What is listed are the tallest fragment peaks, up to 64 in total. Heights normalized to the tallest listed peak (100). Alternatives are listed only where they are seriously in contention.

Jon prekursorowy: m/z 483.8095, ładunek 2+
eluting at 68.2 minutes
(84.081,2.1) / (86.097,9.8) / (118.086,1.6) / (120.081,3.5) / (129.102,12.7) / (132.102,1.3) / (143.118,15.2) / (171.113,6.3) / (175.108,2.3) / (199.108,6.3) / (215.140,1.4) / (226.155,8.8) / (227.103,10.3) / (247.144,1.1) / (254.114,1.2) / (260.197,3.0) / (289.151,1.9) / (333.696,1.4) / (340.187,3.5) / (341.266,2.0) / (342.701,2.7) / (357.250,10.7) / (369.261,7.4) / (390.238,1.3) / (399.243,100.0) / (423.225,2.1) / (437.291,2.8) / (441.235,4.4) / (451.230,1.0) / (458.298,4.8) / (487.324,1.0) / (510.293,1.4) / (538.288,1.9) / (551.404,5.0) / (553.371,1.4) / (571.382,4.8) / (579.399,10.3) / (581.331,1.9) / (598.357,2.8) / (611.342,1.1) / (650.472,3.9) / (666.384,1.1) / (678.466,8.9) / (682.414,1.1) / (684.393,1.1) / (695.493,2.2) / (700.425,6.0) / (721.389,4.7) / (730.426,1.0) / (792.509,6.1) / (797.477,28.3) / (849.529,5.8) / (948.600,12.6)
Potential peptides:
#1 RLVPLVNGV | 99%
Elemental formula: C44H79N13O11
Monoisotopic mass: 965.6022 Da
Mass error: +2.3 ppm
Backbone bonds with an ion: 5 of 8
Assigned peaks:
mz,ion
118.086,y1+
175.108,y2+
289.151,y3+
598.357,y6+
369.261,b3+
579.399,b5+
678.466,b6+
792.509,b7+
849.529,b8+
581.331,y6-NH3+
341.266,a3+
551.404,a5+
650.472,a6+
86.097,imm L/I

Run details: Sampled organism(s): Homo sapiens. Sample details: run type: fraction series; strain: SK-N-MC expressing HLA-A*02:01; material: cells; health: Ewing sarcoma; treatment: untreated; extract: HLA class I peptides (bb7.2 immunoprecipitation); fraction: 3. The peptides went into the measurement without being digested by a protease. Data were collected on Orbitrap Fusion.